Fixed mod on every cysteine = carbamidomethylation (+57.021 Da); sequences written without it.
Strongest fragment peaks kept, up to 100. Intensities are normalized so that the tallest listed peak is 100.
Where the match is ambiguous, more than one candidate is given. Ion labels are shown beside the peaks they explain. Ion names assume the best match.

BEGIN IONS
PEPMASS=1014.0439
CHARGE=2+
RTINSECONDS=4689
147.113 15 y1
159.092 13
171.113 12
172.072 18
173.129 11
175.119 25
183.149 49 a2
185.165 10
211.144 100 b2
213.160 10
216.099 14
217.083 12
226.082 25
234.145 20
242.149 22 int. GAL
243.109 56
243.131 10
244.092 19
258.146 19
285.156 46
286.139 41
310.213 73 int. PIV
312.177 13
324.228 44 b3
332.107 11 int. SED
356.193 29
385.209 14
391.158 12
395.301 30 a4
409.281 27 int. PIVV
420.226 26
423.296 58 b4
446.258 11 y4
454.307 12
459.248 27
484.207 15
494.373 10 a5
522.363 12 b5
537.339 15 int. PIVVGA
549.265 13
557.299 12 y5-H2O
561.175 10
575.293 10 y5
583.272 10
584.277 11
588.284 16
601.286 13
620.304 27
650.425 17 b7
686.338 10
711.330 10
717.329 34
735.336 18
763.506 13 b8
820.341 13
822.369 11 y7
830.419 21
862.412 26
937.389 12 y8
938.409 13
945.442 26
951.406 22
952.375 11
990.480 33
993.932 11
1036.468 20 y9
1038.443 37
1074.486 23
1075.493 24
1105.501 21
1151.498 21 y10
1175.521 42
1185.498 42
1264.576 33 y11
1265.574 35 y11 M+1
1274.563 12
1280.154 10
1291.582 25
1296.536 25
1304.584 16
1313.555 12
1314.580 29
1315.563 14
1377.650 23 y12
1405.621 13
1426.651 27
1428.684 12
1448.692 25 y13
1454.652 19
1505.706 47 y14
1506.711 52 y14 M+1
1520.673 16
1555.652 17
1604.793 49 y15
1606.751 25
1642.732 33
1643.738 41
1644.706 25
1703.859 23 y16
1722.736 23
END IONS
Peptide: LPIVVGALLDVDCSEDAIK
P(correct): 0.98
Close rivals: nothing close
Mods: only the fixed ones; Elemental formula: C89H151N21O30S; Calculated mass: 2026.0656 Da; Cleavages seen: 14 of 18

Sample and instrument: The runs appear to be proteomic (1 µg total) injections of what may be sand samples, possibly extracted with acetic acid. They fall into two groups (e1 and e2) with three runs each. Enzyme used for proteolysis: trypsin. How were the ions fragmented? By HCD.